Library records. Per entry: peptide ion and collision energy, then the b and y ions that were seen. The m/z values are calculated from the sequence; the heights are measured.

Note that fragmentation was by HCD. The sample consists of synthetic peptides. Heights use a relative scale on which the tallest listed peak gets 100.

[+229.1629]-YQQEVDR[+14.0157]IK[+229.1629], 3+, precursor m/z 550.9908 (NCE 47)
[330.242,43%] <y3++>,
[376.276,100%] <y1>,
[393.234,77%] <b1>,
[437.290,9%] <y5++>,
[489.360,62%] <y2>,
[501.811,2%] <y6++>,
[521.292,73%] <b2>,
[565.840,4%] <y7++>,
[581.806,2%] <b7++>,
[629.869,6%] <y8++>,
[649.351,42%] <b3>,
[659.477,4%] <y3>,
[774.503,2%] <y4>,
[778.393,35%] <b4>,
[873.572,2%] <y5>,
[877.462,6%] <b5>,
[992.489,14%] <b6>,
[1002.615,3%] <y6>,
[1130.673,2%] <y7>

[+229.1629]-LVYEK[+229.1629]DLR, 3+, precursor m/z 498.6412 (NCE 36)
[175.119,17%] <y1>,
[288.203,96%] <y2>,
[343.254,10%] <b1>,
[380.748,1%] <y4++>,
[442.323,10%] <b2>,
[526.801,1%] <y6++>,
[546.347,5%] <b5++>,
[576.335,4%] <y7++>,
[603.860,100%] <b6++>,
[605.386,4%] <b3>,
[660.402,5%] <b7++>,
[734.429,4%] <b4>,
[1052.594,8%] <y6>

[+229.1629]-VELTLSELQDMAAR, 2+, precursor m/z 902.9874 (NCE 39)
[175.119,43%] <y1>,
[246.156,6%] <y2>,
[317.193,9%] <y3>,
[329.239,46%] <b1>,
[448.234,100%] <y4>,
[458.281,71%] <b2>,
[563.261,7%] <y5>,
[571.365,26%] <b3>,
[672.413,28%] <b4>,
[691.319,4%] <y6>,
[785.497,18%] <b5>,
[804.403,14%] <y7>,
[872.529,10%] <b6>,
[933.446,4%] <y8>,
[1001.572,17%] <b7>,
[1020.478,10%] <y9>,
[1114.656,7%] <b8>,
[1133.562,8%] <y10>,
[1234.610,11%] <y11>,
[1242.714,2%] <b9>,
[1347.694,8%] <y12>,
[1357.741,6%] <b10>,
[1476.736,10%] <y13>,
[1630.856,2%] <b13>

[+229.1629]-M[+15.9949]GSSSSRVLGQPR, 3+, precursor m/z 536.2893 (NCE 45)
[175.119,63%] <y1>,
[272.172,47%] <y2>,
[400.230,7%] <y3>,
[413.256,12%] <y7++>,
[456.772,14%] <y8++>,
[457.252,100%] <y4>,
[500.288,21%] <y9++>,
[543.804,28%] <y10++>,
[570.336,77%] <y5>,
[587.320,21%] <y11++>,
[604.319,9%] <b10++>,
[608.291,4%] <b4>,
[615.831,80%] <y12++>,
[669.404,69%] <y6>,
[1230.655,5%] <y12>

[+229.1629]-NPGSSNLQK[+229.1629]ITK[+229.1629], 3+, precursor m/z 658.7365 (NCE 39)
[344.213,100%] <b1>,
[376.276,30%] <y1>,
[474.336,14%] <y4++>,
[477.323,29%] <y2>,
[498.287,6%] <b3>,
[538.366,12%] <y5++>,
[585.319,10%] <b4>,
[590.407,28%] <y3>,
[594.908,9%] <y6++>,
[672.351,5%] <b5>,
[692.901,27%] <b9++>,
[738.961,12%] <y9++>,
[749.443,9%] <b10++>,
[767.472,9%] <y10++>,
[786.394,14%] <b6>,
[799.967,5%] <b11++>,
[815.998,87%] <y11++>,
[899.478,7%] <b7>,
[947.665,8%] <y4>,
[1027.537,6%] <b8>,
[1476.915,6%] <y9>

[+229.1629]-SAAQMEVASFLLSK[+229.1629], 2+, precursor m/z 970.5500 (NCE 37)
[317.202,37%] <b1>,
[376.276,53%] <y1>,
[388.239,49%] <b2>,
[459.276,56%] <b3>,
[463.308,77%] <y2>,
[576.392,48%] <y3>,
[587.335,81%] <b4>,
[689.476,30%] <y4>,
[718.376,39%] <b5>,
[836.544,25%] <y5>,
[847.418,100%] <b6>,
[923.576,38%] <y6>,
[946.487,56%] <b7>,
[994.613,48%] <y7>,
[1017.524,42%] <b8>,
[1093.682,24%] <y8>,
[1104.556,27%] <b9>,
[1222.724,21%] <y9>,
[1251.624,11%] <b10>,
[1353.765,19%] <y10>,
[1364.708,22%] <b11>,
[1477.792,11%] <b12>,
[1481.823,8%] <y11>,
[1552.861,9%] <y12>,
[1564.824,3%] <b13>,
[1623.898,4%] <y13>

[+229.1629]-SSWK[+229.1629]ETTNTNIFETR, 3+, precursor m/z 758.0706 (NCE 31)
[276.167,100%] <y2>,
[538.811,33%] <b5++>,
[804.425,100%] <b10++>,
[860.967,67%] <b11++>,
[934.989,33%] <y13++>,
[999.023,100%] <b13++>,
[1049.547,33%] <b14++>

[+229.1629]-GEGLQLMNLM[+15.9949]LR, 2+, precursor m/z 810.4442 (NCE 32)
[175.119,100%] <y1>,
[287.192,22%] <b1>,
[288.203,22%] <y2>,
[416.234,66%] <b2>,
[435.238,5%] <y3>,
[473.256,21%] <b3>,
[548.323,4%] <y4>,
[662.365,7%] <y5>,
[714.398,75%] <b5>,
[793.406,15%] <y6>,
[827.482,66%] <b6>,
[906.490,14%] <y7>,
[958.523,38%] <b7>,
[1034.549,12%] <y8>,
[1072.566,43%] <b8>,
[1147.633,4%] <y9>,
[1185.650,28%] <b9>,
[1204.654,17%] <y10>,
[1332.685,9%] <b10>,
[1333.697,13%] <y11>,
[1445.769,11%] <b11>

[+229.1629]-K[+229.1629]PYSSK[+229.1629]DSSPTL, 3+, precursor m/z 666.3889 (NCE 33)
[132.102,4%] <y1>,
[233.150,12%] <y2>,
[294.218,92%] <b1++>,
[330.202,73%] <y3>,
[342.744,4%] <b2++>,
[417.234,8%] <y4>,
[424.276,15%] <b3++>,
[467.792,10%] <b4++>,
[511.308,8%] <b5++>,
[587.428,40%] <b1>,
[689.937,8%] <b6++>,
[705.869,21%] <y11++>,
[747.450,25%] <b7++>,
[790.966,21%] <b8++>,
[834.482,100%] <b9++>,
[933.532,8%] <b11++>,
[976.551,2%] <y7>,
[1063.583,4%] <y8>,
[1150.615,6%] <y9>,
[1410.731,17%] <y11>

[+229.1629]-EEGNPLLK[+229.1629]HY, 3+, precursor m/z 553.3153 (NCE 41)
[182.081,1%] <y1>,
[319.140,13%] <y2>,
[359.213,8%] <b1>,
[488.255,12%] <b2>,
[545.277,21%] <b3>,
[659.320,100%] <b4>,
[670.403,3%] <b8++>,
[676.398,12%] <y3>,
[756.373,6%] <b5>,
[789.482,10%] <y4>,
[869.457,7%] <b6>,
[902.566,1%] <y5>,
[982.541,3%] <b7>